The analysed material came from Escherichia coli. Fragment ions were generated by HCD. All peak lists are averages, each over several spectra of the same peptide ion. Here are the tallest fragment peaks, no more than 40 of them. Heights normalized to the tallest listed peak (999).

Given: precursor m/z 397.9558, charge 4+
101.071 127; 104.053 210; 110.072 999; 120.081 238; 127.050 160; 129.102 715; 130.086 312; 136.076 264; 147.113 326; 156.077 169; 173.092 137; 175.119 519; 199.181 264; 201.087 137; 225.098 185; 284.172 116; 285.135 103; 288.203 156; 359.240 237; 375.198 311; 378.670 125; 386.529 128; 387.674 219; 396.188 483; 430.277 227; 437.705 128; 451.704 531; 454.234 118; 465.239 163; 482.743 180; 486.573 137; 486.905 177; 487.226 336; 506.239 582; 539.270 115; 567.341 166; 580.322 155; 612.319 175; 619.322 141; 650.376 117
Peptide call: LN[Deamidated]HSATHLM[Oxidation]HAALR
Match probability: 99%
Could also be: -
Elemental formula: C67H109N23O20S
Theoretical neutral mass: 1587.7940 Da
Explained intensity: 37%
Bonds covered: 7 of 13
Protein: Alanine--tRNA ligase (alaS, P00957)
Location: 562-575
Peaks accounted for: Imm-M (104.053) | Imm-H (110.072) | y1 (175.119) | y5^2 (284.172) | y2 (288.203) | y3 (359.240) | y4 (430.277) | y12^3 (454.234) | b5-18 (506.239) | y5 (567.341) | y11-64^2 (580.322) | y11^2 (612.319) | y6-64 (650.376)